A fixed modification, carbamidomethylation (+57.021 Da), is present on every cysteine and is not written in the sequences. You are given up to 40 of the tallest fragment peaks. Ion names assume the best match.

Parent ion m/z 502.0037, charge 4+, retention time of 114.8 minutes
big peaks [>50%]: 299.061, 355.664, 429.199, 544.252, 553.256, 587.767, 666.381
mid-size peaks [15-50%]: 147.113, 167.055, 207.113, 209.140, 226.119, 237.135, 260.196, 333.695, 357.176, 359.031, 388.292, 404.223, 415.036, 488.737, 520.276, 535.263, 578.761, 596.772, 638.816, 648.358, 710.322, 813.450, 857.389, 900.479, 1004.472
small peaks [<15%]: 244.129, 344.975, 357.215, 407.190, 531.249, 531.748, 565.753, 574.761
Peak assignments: 147.113 = y1 +K, 260.196 = y2 +L, 388.292 = y3 +K, 666.381 = y5 +YD, 333.695 = y5^2, 813.450 = y6 +F, 900.479 = y7 +S, 237.135 = b2 +HV, 710.322 = b6, 355.664 = b6^2, 857.389 = b7 +F, 429.199 = b7^2, 553.256 = b9^2 +FT, 596.772 = b10^2 +S, 544.252 = b9-18^2, 587.767 = b10-18^2, 209.140 = a2, 244.129 = internal-DK, 357.215 = internal-DKL, 407.190 = internal-YDK, 520.276 = internal-YDKL
Call: HVDRSDFFTSFYDKLK
Est. probability: 99%
Modified residues: none | Bond coverage: 9 of 15 | Source protein: Poly(A) polymerase alpha (PAPOLA, P51003) | Residues: 123-138

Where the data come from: Source species: Homo sapiens. The sample: strain: HEK293T; material: cells. For digestion, trypsin was used. Note that fragmentation was by HCD.